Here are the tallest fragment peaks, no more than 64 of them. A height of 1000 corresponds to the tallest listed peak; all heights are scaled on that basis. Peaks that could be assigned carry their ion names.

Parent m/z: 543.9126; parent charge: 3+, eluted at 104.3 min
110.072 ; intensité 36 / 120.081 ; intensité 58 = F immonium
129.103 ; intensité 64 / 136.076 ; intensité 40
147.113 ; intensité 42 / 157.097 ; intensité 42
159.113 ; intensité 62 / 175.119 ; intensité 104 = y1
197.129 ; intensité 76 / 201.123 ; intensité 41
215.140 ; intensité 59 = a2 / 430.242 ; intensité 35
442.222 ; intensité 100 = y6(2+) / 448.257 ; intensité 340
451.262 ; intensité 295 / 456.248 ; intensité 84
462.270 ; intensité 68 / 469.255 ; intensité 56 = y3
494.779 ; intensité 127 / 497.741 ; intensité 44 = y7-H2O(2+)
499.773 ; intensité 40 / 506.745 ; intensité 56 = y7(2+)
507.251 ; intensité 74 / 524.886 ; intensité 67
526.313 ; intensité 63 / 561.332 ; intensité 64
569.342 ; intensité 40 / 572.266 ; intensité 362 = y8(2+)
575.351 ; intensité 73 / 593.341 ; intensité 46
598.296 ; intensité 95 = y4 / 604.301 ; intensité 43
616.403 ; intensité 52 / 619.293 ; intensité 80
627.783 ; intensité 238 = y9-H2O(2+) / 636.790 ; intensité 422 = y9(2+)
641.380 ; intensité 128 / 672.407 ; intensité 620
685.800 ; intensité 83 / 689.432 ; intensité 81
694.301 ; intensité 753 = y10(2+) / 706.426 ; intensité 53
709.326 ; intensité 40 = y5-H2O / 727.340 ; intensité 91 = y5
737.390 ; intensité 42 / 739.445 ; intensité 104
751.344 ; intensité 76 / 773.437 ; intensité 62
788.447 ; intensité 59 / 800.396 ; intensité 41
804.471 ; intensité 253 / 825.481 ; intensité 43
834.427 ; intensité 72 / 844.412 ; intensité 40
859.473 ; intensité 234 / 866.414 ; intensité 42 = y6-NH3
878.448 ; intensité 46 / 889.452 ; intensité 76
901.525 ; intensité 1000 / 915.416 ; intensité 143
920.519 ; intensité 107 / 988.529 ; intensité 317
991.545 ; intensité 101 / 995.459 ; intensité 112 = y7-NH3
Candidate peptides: {"ELDEMEREEFFR": "confident"}
PTMs: none
Chemical formula: C70H104N18O25S
Theoretical neutral mass: 1628.7141 Da
Intensity explained: 31%
From protein: V-type ATPase, D subunit protein (BN1205_088690, B9Q1M4)
Measured neutral mass: 1628.716 Da
Residues whose order the peaks leave open: E1-L2

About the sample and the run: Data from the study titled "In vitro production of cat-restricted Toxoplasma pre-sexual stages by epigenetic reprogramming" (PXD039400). The study's record names Homo sapiens and Toxoplasma gondii RH. Proteins were subjected to digestion with trypsin. Measurements were performed with Q Exactive HF as the instrument.